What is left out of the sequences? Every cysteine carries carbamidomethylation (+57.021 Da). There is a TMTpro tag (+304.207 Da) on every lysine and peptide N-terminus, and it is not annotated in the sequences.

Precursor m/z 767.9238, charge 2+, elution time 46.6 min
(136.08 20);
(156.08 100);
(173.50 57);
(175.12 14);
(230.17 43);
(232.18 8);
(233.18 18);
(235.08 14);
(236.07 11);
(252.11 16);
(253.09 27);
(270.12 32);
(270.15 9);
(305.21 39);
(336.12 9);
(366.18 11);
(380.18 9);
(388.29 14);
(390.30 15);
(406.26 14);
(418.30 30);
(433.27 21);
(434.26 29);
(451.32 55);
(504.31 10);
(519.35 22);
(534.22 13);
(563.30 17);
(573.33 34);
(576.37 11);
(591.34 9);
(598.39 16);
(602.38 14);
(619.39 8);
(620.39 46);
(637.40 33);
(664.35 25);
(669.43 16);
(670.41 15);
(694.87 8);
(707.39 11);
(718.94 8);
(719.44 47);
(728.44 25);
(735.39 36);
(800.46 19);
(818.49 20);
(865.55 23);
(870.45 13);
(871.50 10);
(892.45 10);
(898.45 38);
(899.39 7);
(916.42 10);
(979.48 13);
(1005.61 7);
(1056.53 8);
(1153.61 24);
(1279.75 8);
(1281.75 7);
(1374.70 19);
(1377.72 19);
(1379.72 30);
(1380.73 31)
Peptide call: EETAYWK, probability 0.99
Calculated monoisotopic mass: 1533.8324 Da
Mass error: +0.4 ppm
Share of listed intensity explained: 27%
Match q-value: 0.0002
Source protein: Nuclear distribution protein nudE-like 1 (Ndel1, Q78PB6)
Protein positions: 14-20
Organism: Rattus norvegicus
Residues the ladder does not order: none
Peaks accounted for:
(136.08 20) "imm. Y";
(156.08 100) "?";
(173.50 57) "?";
(175.12 14) "?";
(230.17 43) "?";
(232.18 8) "?";
(233.18 18) "?";
(235.08 14) "?";
(236.07 11) "?";
(252.11 16) "?";
(253.09 27) "?";
(270.12 32) "?";
(270.15 9) "?";
(305.21 39) "tag ion";
(336.12 9) "?";
(366.18 11) "?";
(380.18 9) "?";
(388.29 14) "?";
(390.30 15) "?";
(406.26 14) "a1";
(418.30 30) "?";
(433.27 21) "?";
(434.26 29) "b1";
(451.32 55) "y1";
(504.31 10) "?";
(519.35 22) "?";
(534.22 13) "?";
(563.30 17) "b2";
(573.33 34) "?";
(576.37 11) "?";
(591.34 9) "?";
(598.39 16) "?";
(602.38 14) "?";
(619.39 8) "y2-H2O";
(620.39 46) "?";
(637.40 33) "y2";
(664.35 25) "b3";
(669.43 16) "?";
(670.41 15) "?";
(694.87 8) "?";
(707.39 11) "a4";
(718.94 8) "?";
(719.44 47) "?";
(728.44 25) "?";
(735.39 36) "b4";
(800.46 19) "y3";
(818.49 20) "?";
(865.55 23) "?";
(870.45 13) "a5";
(871.50 10) "y4";
(892.45 10) "?";
(898.45 38) "b5";
(899.39 7) "?";
(916.42 10) "?";
(979.48 13) "?";
(1005.61 7) "?";
(1056.53 8) "?";
(1153.61 24) "?";
(1279.75 8) "?";
(1281.75 7) "?";
(1374.70 19) "?";
(1377.72 19) "?";
(1379.72 30) "?";
(1380.73 31) "?"

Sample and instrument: Species sampled: Rattus norvegicus. Conditions of this sample: material: whole brain. The proteins underwent trypsin digestion. Tandem mass spectra were obtained on Orbitrap Fusion by means of HCD fragmentation.